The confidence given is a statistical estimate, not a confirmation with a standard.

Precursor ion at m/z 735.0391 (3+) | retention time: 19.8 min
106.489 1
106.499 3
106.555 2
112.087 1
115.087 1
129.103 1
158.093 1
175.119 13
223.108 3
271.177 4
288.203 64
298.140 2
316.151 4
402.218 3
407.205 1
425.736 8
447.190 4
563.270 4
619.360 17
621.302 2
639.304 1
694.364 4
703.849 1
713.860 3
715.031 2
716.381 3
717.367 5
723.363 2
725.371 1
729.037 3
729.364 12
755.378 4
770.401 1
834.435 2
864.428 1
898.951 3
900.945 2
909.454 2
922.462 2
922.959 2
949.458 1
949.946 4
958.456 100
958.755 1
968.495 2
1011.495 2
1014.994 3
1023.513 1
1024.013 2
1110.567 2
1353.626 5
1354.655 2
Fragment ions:
- y1 +R, 175.119
- y2 +L, 288.203
- y6, 694.364
- y7++ +R, 425.736
- y12++, 713.860
- y13++ +I, 770.401
- y14++ +Q, 834.435
- y15++ +E, 898.951
- b3 +SYR, 407.205
- b7, 864.428
- b8 +F, 1011.495
- b9 +V, 1110.567
- b11 +QD, 1353.626
- b12++ +R, 755.378
- b15++ +PGH, 900.945
- b16++ +D, 958.456
- b17++ +L, 1014.994
- y1-NH3, 158.093
- y2-NH3, 271.177
- y16-NH3++, 968.495
- b16-H2O++, 949.458
- b16-NH3++, 949.946
- a2, 223.108
- precursor-H2O+++, 729.037
- precursor-NH3+++, 729.364
- Imm-R-NH3, 112.087
Ranked matches: {"SYREQISFVQDRPGHDLR": 0.99}
Molecular formula: C95H147N31O30
Theoretical neutral mass: 2202.0930 Da
Precursor error: +1.1 ppm
Explained intensity: 77%
Cleavages seen: 12 of 17
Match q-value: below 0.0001
Protein match: dTDP-glucose 4,6-dehydratase (Amuc_0209, B2UMA4)
Organism: Akkermansia muciniphila

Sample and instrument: Material from Akkermansia muciniphila ATCC BAA-835 was analysed. Sample details: strain: MucT (ATCC BAA-835); material: cells; medium: basal medium; treatment: vehicle control; time: 21 h. The digestion used trypsin. The measurements used Orbitrap Exploris 480 as the mass spectrometer and HCD for fragmentation.